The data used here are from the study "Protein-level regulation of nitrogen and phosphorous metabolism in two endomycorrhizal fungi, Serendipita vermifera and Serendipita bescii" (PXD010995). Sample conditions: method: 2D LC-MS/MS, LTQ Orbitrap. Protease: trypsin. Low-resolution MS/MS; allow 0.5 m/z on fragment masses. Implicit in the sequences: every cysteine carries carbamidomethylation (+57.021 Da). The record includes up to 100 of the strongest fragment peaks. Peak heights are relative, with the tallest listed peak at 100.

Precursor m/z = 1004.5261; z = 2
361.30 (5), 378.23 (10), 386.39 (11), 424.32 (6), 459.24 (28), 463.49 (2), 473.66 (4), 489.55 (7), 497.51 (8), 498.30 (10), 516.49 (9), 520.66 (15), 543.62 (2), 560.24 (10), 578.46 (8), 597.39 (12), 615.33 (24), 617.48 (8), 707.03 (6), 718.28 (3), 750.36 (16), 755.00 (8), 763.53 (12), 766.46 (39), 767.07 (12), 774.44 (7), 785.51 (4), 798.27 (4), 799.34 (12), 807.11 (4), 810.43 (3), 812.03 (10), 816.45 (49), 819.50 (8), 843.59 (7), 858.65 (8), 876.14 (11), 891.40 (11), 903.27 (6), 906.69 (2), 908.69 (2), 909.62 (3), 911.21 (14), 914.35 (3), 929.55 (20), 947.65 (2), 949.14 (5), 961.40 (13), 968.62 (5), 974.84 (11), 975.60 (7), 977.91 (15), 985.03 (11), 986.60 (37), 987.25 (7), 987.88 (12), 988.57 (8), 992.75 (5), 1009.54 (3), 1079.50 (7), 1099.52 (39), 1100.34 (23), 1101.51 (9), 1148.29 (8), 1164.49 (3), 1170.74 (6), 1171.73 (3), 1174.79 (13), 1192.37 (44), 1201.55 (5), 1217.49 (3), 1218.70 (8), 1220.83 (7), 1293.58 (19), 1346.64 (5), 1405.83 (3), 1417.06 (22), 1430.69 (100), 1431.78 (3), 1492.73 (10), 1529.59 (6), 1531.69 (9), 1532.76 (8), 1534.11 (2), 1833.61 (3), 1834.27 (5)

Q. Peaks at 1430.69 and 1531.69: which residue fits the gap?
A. gap=101.00; residue=threonine (T); residue mass=101.05

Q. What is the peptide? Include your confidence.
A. FETVTPYAIGIVNSPMLR - high, 90%

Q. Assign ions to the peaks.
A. 378.23 b3 | 459.24 b4-18 | 498.30 y4-18 | 516.49 y4 | 560.24 b5-18 | 578.46 b5 | 766.46 y14(2+) | 798.27 y7-18 | 799.34 y7-17 | 810.43 a7 | 816.45 y7 | 891.40 b8-18 | 929.55 y8 | 968.62 y9-18 | 986.60 y9 | 1079.50 b10 | 1099.52 y10 | 1100.34 y10 isotope | 1170.74 y11 | 1171.73 y11 isotope | 1192.37 b11 | 1405.83 b13 | 1430.69 y13 | 1431.78 y13 isotope | 1492.73 b14 | 1531.69 y14 | 1532.76 y14 isotope

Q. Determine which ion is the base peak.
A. mz=1430.69; ion=y13; description=the last 13 residues (PYAIGIVNSPMLR), charge 1+

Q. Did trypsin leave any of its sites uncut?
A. No missed cleavages.

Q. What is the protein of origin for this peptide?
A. Uncharacterized protein (M408DRAFT_326783, A0A0C2XTB9), residues 287 to 304.